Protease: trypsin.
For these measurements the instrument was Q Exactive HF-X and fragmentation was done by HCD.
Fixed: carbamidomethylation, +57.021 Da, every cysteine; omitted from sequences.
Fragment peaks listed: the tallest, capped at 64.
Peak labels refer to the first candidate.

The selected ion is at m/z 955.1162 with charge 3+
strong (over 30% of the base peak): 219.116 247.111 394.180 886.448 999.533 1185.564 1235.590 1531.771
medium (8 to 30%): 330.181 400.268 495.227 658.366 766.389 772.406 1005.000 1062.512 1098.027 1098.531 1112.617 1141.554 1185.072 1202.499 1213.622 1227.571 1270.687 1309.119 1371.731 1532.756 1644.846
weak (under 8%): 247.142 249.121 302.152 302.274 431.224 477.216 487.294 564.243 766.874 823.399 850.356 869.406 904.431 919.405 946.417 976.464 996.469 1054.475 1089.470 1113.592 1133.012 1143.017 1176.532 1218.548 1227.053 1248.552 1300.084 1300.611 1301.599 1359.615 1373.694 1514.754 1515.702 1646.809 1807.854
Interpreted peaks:
400.27  y3
487.29  y4
658.37  y6
772.41  y7
886.45  y8
999.53  y9
1112.62  y10
1270.69  y12
1371.73  y13
1531.77  y14
766.39  y14^2
1644.85  y15
1005.00  y19^2
1062.51  y20^2
1098.03  y21^2
1141.55  y22^2
1185.07  y23^2
1235.59  y24^2
1309.12  y25^2
247.11  b2
394.18  b3
495.23  b4
1514.75  y14-NH3
1300.61  y25-NH3^2
330.18  b3-CH4SO
477.22  b4-H2O
564.24  b5-H2O
219.12  a2
247.14  internal-VF
249.12  internal-FT
1098.53  y21^2+i
1185.56  y23^2+i
Possible identities: {"M[Oxidation]VFTSSADGGSYICTGTLLNNGNSPKR": "99%"}
Chemical formula: C119H191N35O43S2 | Theoretical neutral mass: 2862.3276 Da | Error: -0.3 ppm | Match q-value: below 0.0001